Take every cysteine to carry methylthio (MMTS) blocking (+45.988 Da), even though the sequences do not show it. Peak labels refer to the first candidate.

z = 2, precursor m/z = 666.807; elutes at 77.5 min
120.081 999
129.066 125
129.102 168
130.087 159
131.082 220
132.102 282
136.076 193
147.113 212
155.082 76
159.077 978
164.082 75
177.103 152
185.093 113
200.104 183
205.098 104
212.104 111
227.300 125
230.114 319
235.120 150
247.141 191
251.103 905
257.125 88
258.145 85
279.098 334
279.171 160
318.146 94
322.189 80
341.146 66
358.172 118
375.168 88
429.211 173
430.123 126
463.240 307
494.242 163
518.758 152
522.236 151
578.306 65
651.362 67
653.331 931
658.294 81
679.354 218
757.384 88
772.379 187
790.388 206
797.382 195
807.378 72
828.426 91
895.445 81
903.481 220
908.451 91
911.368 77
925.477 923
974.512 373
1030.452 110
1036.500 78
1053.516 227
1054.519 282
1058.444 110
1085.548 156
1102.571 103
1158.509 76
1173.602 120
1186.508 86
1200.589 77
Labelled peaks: [(147.113, "y1"), (757.384, "y6"), (828.426, "y7"), (925.477, "y8"), (463.240, "y8 2+"), (1054.519, "y9"), (279.098, "b2"), (911.368, "b8"), (1058.444, "b9"), (1186.508, "b10"), (129.102, "y1-H2O"), (130.087, "y1-NH3"), (258.145, "y2-NH3"), (908.451, "y8-NH3"), (1036.500, "y9-H2O"), (518.758, "y9-H2O 2+"), (251.103, "a2"), (1030.452, "a9"), (1158.509, "a10"), (658.294, "precursor-NH3 2+"), (120.081, "imm. F"), (136.076, "imm. Y")]
Candidates:
  DYEPAIEAFQK with a sodium ion in place of a proton (+21.982 Da) (unlocalised), 90%
Observed mass: 1331.599 Da

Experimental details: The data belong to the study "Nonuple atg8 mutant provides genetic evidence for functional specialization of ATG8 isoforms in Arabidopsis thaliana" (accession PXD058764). The sample was taken from Arabidopsis thaliana. Sample details: strain: Col-0; material: seedlings, 7-day-old; extract: streptavidin pull-down of biotinylated proteins, on-bead trypsin digest. Protein digestion was performed with trypsin. Which instrument and fragmentation? Orbitrap Exploris 480 and HCD.